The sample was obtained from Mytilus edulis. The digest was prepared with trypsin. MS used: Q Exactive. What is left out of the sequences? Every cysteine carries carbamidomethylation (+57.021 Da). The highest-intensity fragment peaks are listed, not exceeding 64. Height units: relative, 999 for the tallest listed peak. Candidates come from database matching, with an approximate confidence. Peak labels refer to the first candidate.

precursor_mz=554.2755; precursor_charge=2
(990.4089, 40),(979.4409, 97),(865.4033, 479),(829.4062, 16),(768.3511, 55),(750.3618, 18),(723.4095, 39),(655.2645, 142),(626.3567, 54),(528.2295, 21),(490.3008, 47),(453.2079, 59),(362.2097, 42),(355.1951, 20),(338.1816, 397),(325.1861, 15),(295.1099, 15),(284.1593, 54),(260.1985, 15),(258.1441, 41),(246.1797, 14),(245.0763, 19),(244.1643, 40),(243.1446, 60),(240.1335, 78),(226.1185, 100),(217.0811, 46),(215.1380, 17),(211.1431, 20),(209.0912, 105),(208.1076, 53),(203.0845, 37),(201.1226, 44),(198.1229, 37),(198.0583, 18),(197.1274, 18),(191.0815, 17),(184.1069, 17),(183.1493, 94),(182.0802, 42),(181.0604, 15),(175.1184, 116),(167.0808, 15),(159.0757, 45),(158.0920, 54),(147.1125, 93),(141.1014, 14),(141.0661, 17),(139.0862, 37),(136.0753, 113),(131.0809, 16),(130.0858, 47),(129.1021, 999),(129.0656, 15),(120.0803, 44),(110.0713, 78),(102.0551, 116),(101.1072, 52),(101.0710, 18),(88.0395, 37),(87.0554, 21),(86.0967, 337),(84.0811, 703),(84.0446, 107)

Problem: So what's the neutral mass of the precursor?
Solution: First m/z − 1.00728, then × 2: 1106.536 Da.

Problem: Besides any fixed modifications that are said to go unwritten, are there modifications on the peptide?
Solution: Modifications to report: none.

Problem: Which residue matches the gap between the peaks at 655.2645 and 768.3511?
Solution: Observed 113.0866, residue mass 113.0841, matched to leucine or isoleucine (L/I).

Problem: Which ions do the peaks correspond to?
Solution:
  175.1184 y1+
  338.1816 y2+
  453.2079 y3+
  655.2645 y5+
  768.3511 y6+
  865.4033 y7+
  979.4409 y8+
  243.1446 b2+
  158.0920 y1-NH3+
  226.1185 b2-NH3+
  101.1072 a1+
  325.1861 int. NPI
  528.2295 int. PISDD
  84.0811 imm K-NH3
  86.0967 imm L/I
  87.0554 imm N
  88.0395 imm D
  136.0753 imm Y

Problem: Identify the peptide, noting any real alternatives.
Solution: KNPISDDYR (0.99)